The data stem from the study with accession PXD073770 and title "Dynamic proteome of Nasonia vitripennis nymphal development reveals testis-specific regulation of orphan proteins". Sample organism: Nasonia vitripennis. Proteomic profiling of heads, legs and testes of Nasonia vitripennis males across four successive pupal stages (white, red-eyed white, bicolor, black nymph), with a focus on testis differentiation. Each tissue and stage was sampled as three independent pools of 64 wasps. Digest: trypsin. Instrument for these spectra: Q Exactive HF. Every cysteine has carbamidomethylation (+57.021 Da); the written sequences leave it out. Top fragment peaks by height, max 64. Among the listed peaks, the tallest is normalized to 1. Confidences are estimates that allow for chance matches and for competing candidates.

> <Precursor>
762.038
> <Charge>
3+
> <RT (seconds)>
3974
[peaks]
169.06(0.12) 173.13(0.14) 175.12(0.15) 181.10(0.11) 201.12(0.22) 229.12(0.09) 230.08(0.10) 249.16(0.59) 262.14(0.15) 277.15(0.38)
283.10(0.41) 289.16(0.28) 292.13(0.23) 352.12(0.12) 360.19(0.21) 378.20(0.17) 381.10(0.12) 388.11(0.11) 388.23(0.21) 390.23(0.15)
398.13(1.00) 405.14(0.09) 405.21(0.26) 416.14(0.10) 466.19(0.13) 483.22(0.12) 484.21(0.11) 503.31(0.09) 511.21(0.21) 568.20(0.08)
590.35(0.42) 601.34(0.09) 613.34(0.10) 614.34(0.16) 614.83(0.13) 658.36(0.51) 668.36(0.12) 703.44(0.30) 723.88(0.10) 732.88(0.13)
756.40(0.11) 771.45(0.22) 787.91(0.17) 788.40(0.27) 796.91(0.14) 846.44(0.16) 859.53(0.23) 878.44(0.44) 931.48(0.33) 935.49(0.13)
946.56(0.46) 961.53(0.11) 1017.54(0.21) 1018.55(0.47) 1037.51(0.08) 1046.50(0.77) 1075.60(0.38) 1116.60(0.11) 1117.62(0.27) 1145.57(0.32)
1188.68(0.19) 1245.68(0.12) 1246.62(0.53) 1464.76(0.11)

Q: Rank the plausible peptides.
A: EGNDLYQEM[Oxidation]IESGVISLKDK
Confidence in the match: almost certain, 99%
Other contenders: n/a

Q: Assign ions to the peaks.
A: b4-H2O = 398.13, y9 = 946.56, y15++ = 878.44, y5 = 590.35, b3-H2O = 283.10, y10 = 1075.60, y6 = 703.44, y14-NH3++ = 788.40, internal LYQ = 405.21, y8 = 859.53, b5-H2O = 511.21, y11 = 1188.68, y14-H2O++ = 787.91, y15-CH4SO++ = 846.44, y3 = 390.23, y2 = 262.14, y14++ = 796.91, y13++ = 732.88, y12++ = 668.36, b2-H2O = 169.06, y13 = 1464.76, b4 = 416.14, y13-H2O++ = 723.88, y4 = 503.31, internal QEM[Oxidation] = 405.14, internal YQEM[Oxidation] = 568.20

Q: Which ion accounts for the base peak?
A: The ion at m/z 398.13 is b4-H2O, corresponding to the first 4 residues (EGND), charge 1+ after loss of water.

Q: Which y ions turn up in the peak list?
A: y2, y3, y4, y5, y6, y8, y9, y10, y11, y12, y13, y14 and y15.

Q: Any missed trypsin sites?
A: n = 1; after K18.

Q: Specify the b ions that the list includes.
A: b4.